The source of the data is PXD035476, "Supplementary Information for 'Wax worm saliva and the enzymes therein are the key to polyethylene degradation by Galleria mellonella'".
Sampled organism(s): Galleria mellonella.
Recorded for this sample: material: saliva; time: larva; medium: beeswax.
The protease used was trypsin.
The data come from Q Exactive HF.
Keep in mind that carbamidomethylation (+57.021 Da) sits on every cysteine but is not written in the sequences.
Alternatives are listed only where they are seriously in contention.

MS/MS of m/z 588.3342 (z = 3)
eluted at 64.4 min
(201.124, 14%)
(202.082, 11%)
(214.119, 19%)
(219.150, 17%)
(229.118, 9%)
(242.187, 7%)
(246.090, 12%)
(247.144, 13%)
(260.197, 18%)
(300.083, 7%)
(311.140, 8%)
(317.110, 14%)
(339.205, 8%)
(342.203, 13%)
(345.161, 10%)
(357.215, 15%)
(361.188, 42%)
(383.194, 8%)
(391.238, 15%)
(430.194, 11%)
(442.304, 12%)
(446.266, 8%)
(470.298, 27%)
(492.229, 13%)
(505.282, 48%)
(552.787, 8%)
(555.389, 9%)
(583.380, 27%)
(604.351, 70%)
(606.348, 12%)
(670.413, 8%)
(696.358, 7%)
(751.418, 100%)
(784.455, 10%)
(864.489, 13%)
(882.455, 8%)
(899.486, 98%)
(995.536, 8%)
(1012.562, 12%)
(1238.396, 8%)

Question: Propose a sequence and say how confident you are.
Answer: KLDILSNDLFVNMLK (99%)

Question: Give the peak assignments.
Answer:
| m/z | ion |
|---|---|
| 201.12 | int LS |
| 202.08 | int SN |
| 214.12 | int VN |
| 219.15 | int FV-CO |
| 229.12 | int LD |
| 242.19 | b2 |
| 246.09 | int NM |
| 247.14 | int FV |
| 260.20 | y2 |
| 317.11 | int SND |
| 339.21 | b3-H2O |
| 342.20 | int LDI |
| 345.16 | int VNM |
| 357.22 | b3 |
| 361.19 | int FVN |
| 391.24 | y3 |
| 430.19 | int LSND |
| 442.30 | a4 |
| 470.30 | b4 |
| 492.23 | int FVNM |
| 505.28 | y4 |
| 555.39 | a5 |
| 583.38 | b5 |
| 604.35 | y5 |
| 670.41 | b6 |
| 751.42 | y6 |
| 784.46 | b7 |
| 864.49 | y7 |
| 882.46 | b8-NH3 |
| 899.49 | b8 |
| 995.54 | b9-NH3 |
| 1012.56 | b9 |

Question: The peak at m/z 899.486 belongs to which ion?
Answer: The peak at m/z 899.486 belongs to b8, i.e. the first 8 residues (KLDILSND), charge 1+.

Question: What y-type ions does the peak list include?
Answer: y2, y3, y4, y5, y6 and y7.

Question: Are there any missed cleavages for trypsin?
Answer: 1, namely after K1.

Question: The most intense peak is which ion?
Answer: Ion y6 is the peak at m/z 751.418: the last 6 residues (FVNMLK), charge 1+.